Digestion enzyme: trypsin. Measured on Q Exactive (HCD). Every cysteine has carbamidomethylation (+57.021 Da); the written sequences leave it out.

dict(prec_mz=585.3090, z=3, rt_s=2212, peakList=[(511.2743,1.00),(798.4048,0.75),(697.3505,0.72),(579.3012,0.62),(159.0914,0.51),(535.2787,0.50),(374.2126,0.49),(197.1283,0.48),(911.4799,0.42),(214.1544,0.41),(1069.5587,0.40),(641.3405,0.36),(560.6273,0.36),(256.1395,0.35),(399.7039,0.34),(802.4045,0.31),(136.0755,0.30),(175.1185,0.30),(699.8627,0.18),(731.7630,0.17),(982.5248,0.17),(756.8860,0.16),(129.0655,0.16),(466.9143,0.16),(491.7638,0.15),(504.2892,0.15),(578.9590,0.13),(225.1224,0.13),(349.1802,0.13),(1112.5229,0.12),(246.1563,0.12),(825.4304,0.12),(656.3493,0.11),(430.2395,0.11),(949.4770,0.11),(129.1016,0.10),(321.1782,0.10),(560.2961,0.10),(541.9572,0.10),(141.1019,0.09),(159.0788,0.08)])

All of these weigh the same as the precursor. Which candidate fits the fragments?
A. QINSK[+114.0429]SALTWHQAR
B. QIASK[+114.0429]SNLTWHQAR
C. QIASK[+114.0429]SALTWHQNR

The peptide is QINSK[+114.0429]SALTWHQAR (A). Match counts for b and y ions: 17 for A, 11 for B and 2 for C.

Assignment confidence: high, 99%
Ions assigned:
159.0914,immonium W
175.1185,y1
214.1544,a2
225.1224,b2-NH3
246.1563,y2
256.1395,y4 2+
349.1802,y5 2+
374.2126,y3
399.7039,y6 2+
466.9143,y11 3+
491.7638,y8 2+
511.2743,y4
535.2787,y9 2+
579.3012,precursor-H2O 3+
656.3493,y10 2+
697.3505,y5
699.8627,y11 2+
756.8860,y12 2+
798.4048,y6
825.4304,b7-H2O
911.4799,y7
982.5248,y8
1069.5587,y9